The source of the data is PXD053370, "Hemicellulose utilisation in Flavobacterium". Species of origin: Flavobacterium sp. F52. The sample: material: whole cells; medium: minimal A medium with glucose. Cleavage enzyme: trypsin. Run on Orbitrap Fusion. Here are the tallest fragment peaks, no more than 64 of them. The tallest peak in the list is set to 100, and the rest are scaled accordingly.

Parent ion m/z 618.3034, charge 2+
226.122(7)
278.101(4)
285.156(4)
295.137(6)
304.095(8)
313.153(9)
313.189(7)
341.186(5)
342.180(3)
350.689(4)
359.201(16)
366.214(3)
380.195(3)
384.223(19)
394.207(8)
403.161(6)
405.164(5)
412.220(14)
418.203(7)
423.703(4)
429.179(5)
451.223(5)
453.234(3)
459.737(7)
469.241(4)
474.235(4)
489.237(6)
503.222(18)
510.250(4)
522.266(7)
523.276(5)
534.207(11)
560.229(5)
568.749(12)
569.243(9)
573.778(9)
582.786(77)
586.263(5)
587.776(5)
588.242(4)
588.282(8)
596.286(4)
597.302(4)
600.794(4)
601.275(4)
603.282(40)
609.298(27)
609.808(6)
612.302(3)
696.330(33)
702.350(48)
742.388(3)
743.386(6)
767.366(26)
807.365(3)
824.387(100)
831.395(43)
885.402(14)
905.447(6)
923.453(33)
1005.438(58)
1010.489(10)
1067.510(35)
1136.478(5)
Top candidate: APGSVGASSYPSR (0.99)
Modified residues: none; Matched intensity: 52%; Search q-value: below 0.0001
Explained peaks: 359.20 [y3] | 522.27 [y4] | 609.30 [y5] | 696.33 [y6] | 767.37 [y7] | 824.39 [y8] | 923.45 [y9] | 1010.49 [y10] | 1067.51 [y11] | 582.79 [y12^2] | 313.15 [b4] | 412.22 [b5] | 469.24 [b6] | 342.18 [y3-NH3] | 807.37 [y8-NH3] | 905.45 [y9-H2O] | 573.78 [y12-H2O^2] | 295.14 [b4-H2O] | 394.21 [b5-H2O] | 451.22 [b6-H2O] | 285.16 [a4] | 384.22 [a5]